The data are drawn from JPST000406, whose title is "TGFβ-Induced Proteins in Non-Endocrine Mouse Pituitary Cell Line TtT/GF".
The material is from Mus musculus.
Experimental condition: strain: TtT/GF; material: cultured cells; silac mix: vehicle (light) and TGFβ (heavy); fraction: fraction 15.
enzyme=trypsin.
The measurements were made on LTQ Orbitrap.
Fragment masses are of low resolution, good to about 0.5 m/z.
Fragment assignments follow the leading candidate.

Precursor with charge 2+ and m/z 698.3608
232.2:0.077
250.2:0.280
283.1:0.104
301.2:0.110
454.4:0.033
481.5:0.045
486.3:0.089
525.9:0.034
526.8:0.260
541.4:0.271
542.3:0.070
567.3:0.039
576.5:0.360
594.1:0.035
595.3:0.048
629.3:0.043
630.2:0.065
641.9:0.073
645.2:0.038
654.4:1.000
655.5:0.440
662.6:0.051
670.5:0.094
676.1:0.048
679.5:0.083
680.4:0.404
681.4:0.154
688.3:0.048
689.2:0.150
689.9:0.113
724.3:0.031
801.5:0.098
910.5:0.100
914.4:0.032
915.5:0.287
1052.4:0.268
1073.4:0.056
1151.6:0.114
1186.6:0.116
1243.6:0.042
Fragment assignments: y4 at 486.3; y6 +WE at 801.5; y7 +N at 915.5; y8 +H at 1052.4; y8²⁺ at 526.8; y9 +V at 1151.6; y9²⁺ at 576.5; y10²⁺ +M at 641.9; b4 at 481.5; b5 +N at 595.3; b7 +WE at 910.5; b8 +Y at 1073.4; b9 +L at 1186.6; b10 +G at 1243.6; prec-H2O²⁺ at 689.2
Rank 1: LMVHNWEYLGK[Label:13C(6)]
Estimated confidence: 99%
Modified residues: a heavy SILAC label on K11
Theoretical neutral mass: 1394.7112 Da
Matched intensity: 36%
Backbone bonds with an ion: 9 of 10
From protein: V-type proton ATPase subunit H (Atp6v1h, Q8BVE3)
Species: Mus musculus
Neutral mass: 1394.707 Da
Order taken from the database: W6-E7